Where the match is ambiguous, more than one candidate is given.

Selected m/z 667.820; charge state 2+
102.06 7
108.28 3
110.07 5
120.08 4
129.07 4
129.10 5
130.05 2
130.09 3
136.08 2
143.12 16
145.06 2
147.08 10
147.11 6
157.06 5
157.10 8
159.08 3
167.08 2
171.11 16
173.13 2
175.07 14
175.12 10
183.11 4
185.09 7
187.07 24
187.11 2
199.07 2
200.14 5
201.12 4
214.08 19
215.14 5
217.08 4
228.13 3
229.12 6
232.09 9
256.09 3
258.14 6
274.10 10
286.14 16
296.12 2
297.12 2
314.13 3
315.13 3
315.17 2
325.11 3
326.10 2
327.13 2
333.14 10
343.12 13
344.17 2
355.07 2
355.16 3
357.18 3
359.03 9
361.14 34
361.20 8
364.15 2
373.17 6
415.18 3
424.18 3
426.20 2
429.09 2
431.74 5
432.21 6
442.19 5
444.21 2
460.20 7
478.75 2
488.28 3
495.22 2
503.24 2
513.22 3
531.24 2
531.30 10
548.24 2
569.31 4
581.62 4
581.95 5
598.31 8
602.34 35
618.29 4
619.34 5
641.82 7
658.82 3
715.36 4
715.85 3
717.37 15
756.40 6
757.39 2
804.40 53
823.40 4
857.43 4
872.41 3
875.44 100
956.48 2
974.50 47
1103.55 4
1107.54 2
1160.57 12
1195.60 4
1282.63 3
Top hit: SSGEVASDAGLWR
Reliability: 99%
Modifications: none; Formula: C56H87N17O21; Calculated monoisotopic mass: 1333.6262 Da; Matched intensity: 69%; Backbone bonds with an ion: 10 of 12; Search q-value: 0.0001
Peak annotations: 175.12 [y1]; 361.20 [y2]; 531.30 [y4]; 602.34 [y5]; 717.37 [y6]; 804.40 [y7]; 875.44 [y8]; 974.50 [y9]; 1103.55 [y10]; 1160.57 [y11]; 175.07 [b2]; 232.09 [b3]; 361.14 [b4]; 460.20 [b5]; 531.24 [b6]; 344.17 [y2-NH3]; 857.43 [y8-H2O]; 478.75 [y9-H2O++]; 157.06 [b2-H2O]; 214.08 [b3-H2O]; 343.12 [b4-H2O]; 442.19 [b5-H2O]; 513.22 [b6-H2O]; 147.08 [a2]; 333.14 [a4]; 432.21 [a5]; 503.24 [a6]; 658.82 [parent-H2O++]; 129.07 [internal AG]; 145.06 [internal SG]; 159.08 [internal AS]; 187.07 [internal GE]; 201.12 [internal EV-CO]; 229.12 [internal EV]; 256.09 [internal SGE-H2O]; 274.10 [internal SGE]; 286.14 [internal GEV]; 357.18 [internal GEVA]; 373.17 [internal SGEV]; 102.06 [E immonium]
Probable co-eluting peptide: AVSPSEFSPDNIHSQSAVK (3+), giving 147.11 [y1]; 171.11 [b2]; 258.14 [b3]; 619.34 [y6]; 756.40 [y7]; 1195.60 [y11]; 1282.63 [y12]

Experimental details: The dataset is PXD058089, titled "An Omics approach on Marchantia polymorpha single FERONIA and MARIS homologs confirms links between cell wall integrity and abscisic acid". The material is from Marchantia polymorpha. Recorded for this sample: run type: fraction series; material: thallus with rhizoids; pooled conditions: Tak-1, Tak-2, Mpfer-1, Mpmri-1; extract: strong cation exchange fractionation; fraction: SCX fraction 6. Digestion of the proteins employed trypsin. Peptides were fragmented with HCD and the spectra were recorded on Q Exactive Plus.